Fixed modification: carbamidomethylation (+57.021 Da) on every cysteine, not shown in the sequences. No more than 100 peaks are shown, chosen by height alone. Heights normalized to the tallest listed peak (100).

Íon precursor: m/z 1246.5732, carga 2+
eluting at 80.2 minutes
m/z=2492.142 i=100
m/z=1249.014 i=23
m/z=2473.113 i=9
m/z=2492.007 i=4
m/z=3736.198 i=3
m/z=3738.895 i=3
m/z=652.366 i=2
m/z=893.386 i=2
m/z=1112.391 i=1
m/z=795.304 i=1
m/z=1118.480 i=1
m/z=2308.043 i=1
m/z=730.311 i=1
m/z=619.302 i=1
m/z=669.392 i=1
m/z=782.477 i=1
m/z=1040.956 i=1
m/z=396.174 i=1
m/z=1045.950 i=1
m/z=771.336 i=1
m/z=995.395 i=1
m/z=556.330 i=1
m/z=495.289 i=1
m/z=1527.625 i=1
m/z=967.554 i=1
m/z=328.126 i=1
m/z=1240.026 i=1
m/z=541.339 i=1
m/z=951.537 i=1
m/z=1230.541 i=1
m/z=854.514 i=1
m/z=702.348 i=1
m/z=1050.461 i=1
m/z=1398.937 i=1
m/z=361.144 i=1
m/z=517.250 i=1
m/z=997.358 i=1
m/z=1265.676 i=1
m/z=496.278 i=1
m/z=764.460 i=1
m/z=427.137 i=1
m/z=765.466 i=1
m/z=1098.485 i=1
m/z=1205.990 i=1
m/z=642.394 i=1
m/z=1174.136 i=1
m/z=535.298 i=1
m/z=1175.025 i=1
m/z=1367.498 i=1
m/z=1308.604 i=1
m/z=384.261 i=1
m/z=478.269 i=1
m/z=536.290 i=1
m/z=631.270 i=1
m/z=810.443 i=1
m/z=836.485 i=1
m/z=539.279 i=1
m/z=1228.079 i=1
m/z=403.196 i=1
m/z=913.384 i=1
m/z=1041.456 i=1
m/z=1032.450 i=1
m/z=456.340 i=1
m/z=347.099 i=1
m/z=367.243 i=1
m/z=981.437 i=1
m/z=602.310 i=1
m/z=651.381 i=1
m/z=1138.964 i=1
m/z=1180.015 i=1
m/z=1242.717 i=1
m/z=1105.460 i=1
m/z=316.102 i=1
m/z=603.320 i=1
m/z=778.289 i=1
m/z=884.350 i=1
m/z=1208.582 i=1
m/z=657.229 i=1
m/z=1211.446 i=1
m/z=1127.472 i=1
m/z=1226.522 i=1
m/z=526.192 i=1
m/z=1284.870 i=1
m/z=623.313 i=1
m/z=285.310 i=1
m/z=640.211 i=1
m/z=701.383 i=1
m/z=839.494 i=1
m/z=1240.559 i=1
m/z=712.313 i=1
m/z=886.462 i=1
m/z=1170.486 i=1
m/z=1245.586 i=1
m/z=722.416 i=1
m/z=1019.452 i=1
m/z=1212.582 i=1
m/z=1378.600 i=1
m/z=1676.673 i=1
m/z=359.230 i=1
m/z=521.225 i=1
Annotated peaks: 521.23 y5, 795.30 y8 +GCG, 997.36 y10 +DS, 1112.39 y11 +D, 1211.45 y12 +V, 1040.96 y20 2+, 669.39 b7, 782.48 b8 +L, 967.55 b10 +AN, 778.29 y8-NH3, 981.44 y19-H2O 2+, 1032.45 y20-NH3 2+, 495.29 b5-H2O, 496.28 b5-NH3, 651.38 b7-H2O, 652.37 b7-NH3, 764.46 b8-H2O, 836.49 b9-NH3, 2492.14 p, 765.47 b8-H2O isotope, 1041.46 y20 2+ isotope
Candidate sequences:
* QGLLTGVLANQWVDDSGCGDSSGR: 60%
Measured neutral mass: 2491.132 Da

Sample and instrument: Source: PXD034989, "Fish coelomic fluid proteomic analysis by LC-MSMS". Protease used: trypsin. What were the spectra measured on? timsTOF Pro.